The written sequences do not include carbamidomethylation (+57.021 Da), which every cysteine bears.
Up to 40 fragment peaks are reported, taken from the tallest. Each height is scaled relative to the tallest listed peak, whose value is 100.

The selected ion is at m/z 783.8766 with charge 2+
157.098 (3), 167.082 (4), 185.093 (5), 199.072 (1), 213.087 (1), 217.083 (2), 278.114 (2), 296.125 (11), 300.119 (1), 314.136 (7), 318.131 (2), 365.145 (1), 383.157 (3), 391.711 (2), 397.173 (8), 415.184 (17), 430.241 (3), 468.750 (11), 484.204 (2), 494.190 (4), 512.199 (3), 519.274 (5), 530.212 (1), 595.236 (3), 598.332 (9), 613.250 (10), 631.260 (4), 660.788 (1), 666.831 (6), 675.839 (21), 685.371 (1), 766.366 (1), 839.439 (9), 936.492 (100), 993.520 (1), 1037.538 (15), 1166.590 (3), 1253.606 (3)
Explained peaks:
- int(SP-CO), 157.098
- int(SP-H2O), 167.082
- int(SP), 185.093
- b2-H2O, 199.072
- b2, 217.083
- b3-H2O, 296.125
- int(SET-H2O), 300.119
- b3, 314.136
- int(SET), 318.131
- b4-H2O, 383.157
- y8²⁺, 391.711
- int(PSET), 415.184
- y4, 430.241
- y10²⁺, 468.750
- b5-H2O, 512.199
- y11²⁺, 519.274
- b5, 530.212
- y6, 598.332
- b6-H2O, 613.250
- b6, 631.260
- y14-H2O²⁺, 666.831
- y14²⁺, 675.839
- y7, 685.371
- y9, 839.439
- y10, 936.492
- y11, 1037.538
- y12, 1166.590
- y13, 1253.606
Best hit: ESPSETPGPSPAGPTR
Match probability: 99%
PTMs: none | Chemical formula: C65H103N19O26 | Monoisotopic mass: 1565.7322 Da | Precursor mass error: +4.1 ppm | Protein match: Opioid growth factor receptor (OGFR, Q9NZT2) | Protein's organism: Homo sapiens

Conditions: Taxon: Homo sapiens. Ions fragmented via HCD.